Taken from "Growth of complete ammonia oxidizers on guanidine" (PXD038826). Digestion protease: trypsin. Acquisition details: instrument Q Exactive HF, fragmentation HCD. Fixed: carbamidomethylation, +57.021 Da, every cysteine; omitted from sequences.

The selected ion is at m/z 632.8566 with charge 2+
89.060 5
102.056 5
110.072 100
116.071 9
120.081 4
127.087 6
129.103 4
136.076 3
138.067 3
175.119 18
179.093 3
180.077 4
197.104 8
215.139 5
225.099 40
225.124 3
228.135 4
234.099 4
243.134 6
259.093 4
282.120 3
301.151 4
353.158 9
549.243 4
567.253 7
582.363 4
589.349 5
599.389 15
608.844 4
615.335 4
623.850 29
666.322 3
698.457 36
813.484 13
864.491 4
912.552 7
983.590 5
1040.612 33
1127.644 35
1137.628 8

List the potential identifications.
1) HSGAVDVPTLLR - 99%

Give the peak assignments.
Imm-H at 110.072, y1 at 175.119, a2 at 197.104, int TL at 215.139, b2 at 225.099, int GAV at 228.135, b3 at 282.120, b4 at 353.158, b6-H2O at 549.243, b6 at 567.253, y5-NH3 at 582.363, y5 at 599.389, precursor-H2O 2+ at 623.850, b7 at 666.322, y6 at 698.457, y7 at 813.484, y8 at 912.552, y9 at 983.590, y10 at 1040.612, y11 at 1127.644